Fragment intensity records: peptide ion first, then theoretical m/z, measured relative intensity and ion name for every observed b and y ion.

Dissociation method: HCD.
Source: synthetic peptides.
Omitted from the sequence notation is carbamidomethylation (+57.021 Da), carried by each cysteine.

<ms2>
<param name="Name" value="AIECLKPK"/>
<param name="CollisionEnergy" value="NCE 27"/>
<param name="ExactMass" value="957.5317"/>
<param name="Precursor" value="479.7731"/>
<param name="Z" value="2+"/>
<mz>147.113 185.128 244.166 314.171 372.261 387.713 444.255 485.345 587.286 645.375 715.381 774.418</mz>
<ab>42 50 35 11 15 28 16 9 18 42 7 100</ab>
<ann>"y1" "b2" "y2" "b3" "y3" "y6^2+" "y7^2+" "y4" "b5" "y5" "b6" "y6"</ann>
</ms2>

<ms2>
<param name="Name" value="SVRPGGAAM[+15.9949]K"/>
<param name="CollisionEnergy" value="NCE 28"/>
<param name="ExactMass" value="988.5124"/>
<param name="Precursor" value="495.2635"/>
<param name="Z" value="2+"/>
<mz>147.113 187.108 294.148 343.209 348.693 365.185 402.213 422.211 554.305 625.342 647.318 696.379 803.419 843.414</mz>
<ab>50 9 28 39 15 7 9 17 5 28 26 100 10 64</ab>
<ann>"y1" "b2" "y2" "b3" "b8^2+" "y3" "y8^2+" "b9^2+" "b6" "b7" "y7" "b8" "y8" "b9"</ann>
</ms2>

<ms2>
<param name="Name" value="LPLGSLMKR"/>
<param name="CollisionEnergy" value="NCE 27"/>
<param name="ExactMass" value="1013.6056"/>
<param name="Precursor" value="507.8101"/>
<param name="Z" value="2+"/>
<mz>175.119 211.144 303.214 324.228 346.200 381.250 402.742 434.254 451.268 468.282 547.338 581.366 634.370 691.392 712.406 804.476 901.529</mz>
<ab>8 13 1 3 1 1 8 2 100 1 2 1 3 22 1 22 8</ab>
<ann>"y1" "b2" "y2" "b3" "y6^2+" "b4" "y7^2+" "y3" "y8^2+" "b5" "y4" "b6" "y5" "y6" "b7" "y7" "y8"</ann>
</ms2>

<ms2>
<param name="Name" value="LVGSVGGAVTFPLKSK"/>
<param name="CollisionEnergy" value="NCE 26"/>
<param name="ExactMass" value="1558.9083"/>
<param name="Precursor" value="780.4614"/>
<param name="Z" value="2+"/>
<mz>147.113 213.160 234.145 270.181 357.213 362.240 456.282 475.324 513.303 552.824 570.325 572.377 602.358 641.362 645.874 674.385 707.409 719.445 723.919 740.430 820.493 841.478 919.561 988.546 990.598 1047.620 1085.599 1104.641 1198.683 1203.710 1290.742 1326.778 1347.763 1413.810</mz>
<ab>5 31 19 10 30 9 14 3 3 7 1 51 11 7 15 100 1 17 20 8 31 3 23 5 10 23 2 84 3 18 4 1 29 1</ab>
<ann>"y1" "b2" "y2" "b3" "b4" "y3" "b5" "y4" "b6" "y11^2+" "b7" "y5" "y12^2+" "b8" "y13^2+" "y14^2+" "b15^2+" "y6" "y15^2+" "b9" "y7" "b10" "y8" "b11" "y9" "y10" "b12" "y11" "b13" "y12" "y13" "b14" "y14" "b15"</ann>
</ms2>

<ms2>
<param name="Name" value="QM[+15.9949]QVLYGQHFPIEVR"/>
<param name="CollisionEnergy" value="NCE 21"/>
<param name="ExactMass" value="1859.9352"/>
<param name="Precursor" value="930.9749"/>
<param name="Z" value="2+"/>
<mz>175.119 274.187 276.101 403.230 404.160 503.228 613.367 616.312 760.435 779.376 793.428 897.494 964.456 1025.553 1082.574 1101.515 1245.637 1248.583 1358.722 1457.790 1585.849 1587.762 1686.831</mz>
<ab>23 30 11 16 7 25 100 22 34 13 13 24 12 7 44 15 41 43 23 15 10 10 7</ab>
<ann>"y1" "y2" "b2" "y3" "b3" "b4" "y5" "b5" "y6" "b6" "y13^2+" "y7" "b8" "y8" "y9" "b9" "y10" "b10" "y11" "y12" "y13" "b13" "b14"</ann>
</ms2>

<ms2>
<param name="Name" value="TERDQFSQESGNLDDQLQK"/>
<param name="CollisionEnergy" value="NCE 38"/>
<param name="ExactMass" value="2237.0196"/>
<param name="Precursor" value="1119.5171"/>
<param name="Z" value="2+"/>
<mz>147.113 231.098 275.171 387.199 388.255 502.226 516.314 561.247 604.763 630.284 631.341 633.273 690.295 746.368 746.837 777.353 804.350 859.452 861.864 864.385 992.443 1030.516 1117.548 1121.486 1208.518 1265.539 1379.582 1461.682 1492.666 1607.693 1722.720 1850.779</mz>
<ab>47 12 84 29 70 90 45 5 4 55 54 3 12 30 28 97 3 11 10 63 85 13 23 100 41 33 53 4 17 37 45 3</ab>
<ann>"y1" "b2" "y2" "b3" "y3" "b4" "y4" "b9^2+" "b10^2+" "b5" "y5" "b11^2+" "b12^2+" "y6" "b13^2+" "b6" "b14^2+" "y7" "b15^2+" "b7" "b8" "y9" "y10" "b9" "b10" "b11" "b12" "y13" "b13" "b14" "b15" "b16"</ann>
</ms2>